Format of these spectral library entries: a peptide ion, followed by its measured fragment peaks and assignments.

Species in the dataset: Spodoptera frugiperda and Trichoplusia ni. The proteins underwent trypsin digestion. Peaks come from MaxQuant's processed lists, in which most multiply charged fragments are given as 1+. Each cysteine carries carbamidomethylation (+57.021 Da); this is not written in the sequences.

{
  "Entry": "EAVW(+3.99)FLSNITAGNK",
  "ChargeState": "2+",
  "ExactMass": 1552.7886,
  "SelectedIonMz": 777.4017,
  "moz": [110.072, 117.102, 120.081, 129.102, 130.086, 136.076, 141.102, 143.118, 146.060, 147.113, 155.081, 163.087, 171.113, 173.092, 175.119, 183.076, 187.072, 199.181, 200.139, 201.087, 201.122, 202.082, 218.150, 226.119, 233.165, 244.128, 254.150, 261.155, 282.142, 288.203, 290.149, 300.153, 310.156, 315.165, 318.177, 320.139, 333.176, 336.119, 338.150, 348.155, 389.214, 416.215, 437.219, 444.223, 451.233, 455.231, 462.235, 473.235, 490.264, 591.292, 603.347, 609.303, 646.340, 713.393, 717.390, 787.398, 795.363, 804.421, 917.505, 955.552, 1046.549, 1064.574, 1236.636, 1254.647],
  "i": [12, 10, 38, 46, 17, 26, 6, 14, 8, 29, 15, 33, 18, 44, 16, 31, 6, 7, 8, 100, 7, 9, 27, 10, 10, 6, 25, 38, 24, 17, 59, 15, 22, 14, 37, 7, 12, 6, 18, 7, 46, 7, 13, 6, 6, 5, 8, 6, 57, 45, 14, 14, 7, 19, 21, 6, 9, 72, 49, 6, 8, 55, 20, 20],
  "ann": ["", "", "imm F", "y1-H2O", "y1-NH3", "", "", "int(AV-CO)", "", "y1", "", "", "int(AV)", "a2", "", "b2-H2O", "", "", "", "b2", "int(LS)", "int(SN)", "", "", "", "y2-NH3", "", "y2", "b3-H2O", "", "int(VW(+3.99))", "b3", "int(W(+3.99)F-CO)", "int(LSN)", "y3", "", "", "", "int(W(+3.99)F)", "", "y4", "int(SNIT)", "int(VW(+3.99)F)", "", "int(W(+3.99)FL)", "", "int(FLSN)", "y5-NH3", "y5", "", "y6", "", "", "", "y7", "y8-NH3", "", "y8", "y9", "", "", "y10", "b11", "y11"]
}
Confidence: strong, 90%

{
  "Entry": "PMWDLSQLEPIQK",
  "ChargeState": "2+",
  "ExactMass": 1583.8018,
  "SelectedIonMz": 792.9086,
  "moz": [110.072, 120.081, 129.102, 130.086, 136.076, 147.113, 153.102, 159.092, 175.119, 183.149, 201.106, 201.122, 211.144, 214.082, 216.098, 229.100, 239.151, 240.134, 242.149, 243.134, 253.093, 257.161, 258.144, 262.140, 271.103, 275.171, 290.131, 302.113, 329.182, 339.203, 349.171, 359.137, 384.188, 388.255, 415.180, 416.156, 433.153, 448.222, 462.256, 468.289, 472.223, 484.218, 485.308, 512.209, 526.289, 529.240, 530.204, 596.340, 614.352, 615.285, 643.291, 672.392, 727.436, 838.469, 858.374, 899.524, 942.524, 1055.611, 1079.610, 1136.632, 1143.606, 1170.637, 1200.626, 1356.716],
  "i": [7, 15, 23, 15, 9, 26, 69, 31, 10, 20, 79, 6, 22, 20, 6, 50, 6, 9, 7, 5, 21, 21, 34, 9, 48, 28, 6, 18, 7, 21, 38, 7, 7, 6, 8, 6, 11, 6, 13, 5, 7, 5, 100, 7, 7, 6, 39, 12, 6, 7, 8, 59, 9, 5, 6, 6, 19, 10, 5, 6, 10, 12, 6, 11],
  "ann": ["", "", "y1-H2O", "y1-NH3", "", "y1", "", "imm W", "", "int(PI-CO)", "a2", "int(LS)", "int(PI)", "", "int(SQ)", "b2", "", "", "int(QL)", "int(LE)", "", "y2-H2O", "y2-NH3", "", "", "y2", "", "int(WD)", "int(LSQ)", "int(PIQ)", "", "", "", "y3", "b3", "", "int(MWD)", "", "", "", "", "", "y4", "", "", "", "b4", "y5-H2O", "y5", "", "b5", "", "y6", "y7-NH3", "b7", "", "y8", "y9", "", "", "", "y10", "", "y11"]
}
Confidence: very strong, 99%

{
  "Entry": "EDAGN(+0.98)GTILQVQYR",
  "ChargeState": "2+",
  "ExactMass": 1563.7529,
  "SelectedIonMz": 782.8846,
  "moz": [110.072, 120.081, 127.051, 129.066, 129.102, 130.087, 133.043, 136.076, 147.113, 158.092, 159.077, 175.119, 181.061, 187.071, 199.071, 207.113, 217.082, 227.066, 230.077, 242.150, 244.092, 245.077, 256.093, 270.111, 289.133, 290.116, 295.104, 298.104, 305.113, 307.143, 313.114, 321.155, 338.182, 341.181, 344.124, 355.124, 362.134, 384.148, 420.227, 448.229, 449.214, 466.241, 475.219, 476.222, 477.251, 478.251, 565.310, 592.200, 610.211, 628.222, 676.344, 693.368, 764.343, 789.427, 806.452, 919.536, 970.468, 1020.585, 1077.606, 1175.609, 1192.633, 1231.642, 1249.655, 1320.694],
  "i": [8, 3, 4, 4, 10, 4, 9, 9, 9, 4, 4, 22, 4, 4, 8, 4, 6, 13, 6, 4, 4, 20, 7, 8, 9, 5, 5, 15, 30, 83, 7, 4, 15, 3, 6, 5, 100, 3, 8, 4, 4, 23, 6, 10, 7, 13, 26, 7, 9, 5, 4, 39, 8, 4, 64, 29, 5, 17, 18, 3, 18, 3, 17, 4],
  "ann": ["", "", "", "int(AG)", "", "", "", "imm Y", "", "y1-NH3", "int(GT)", "y1", "", "int(DA)", "", "", "a2", "b2-H2O", "int(GN(+0.98)G)", "int(LQ)", "int(DAG)", "b2", "", "", "", "", "", "b3-H2O", "", "", "", "y2-NH3", "y2", "", "", "b4-H2O", "", "", "", "y3-H2O", "y3-NH3", "y3", "", "", "", "", "y4", "", "", "b7-H2O", "y5-NH3", "y5", "", "y6-NH3", "y6", "y7", "", "y8", "y9", "y10-NH3", "y10", "y11-H2O", "y11", "y12"]
}
Confidence: very strong, 99%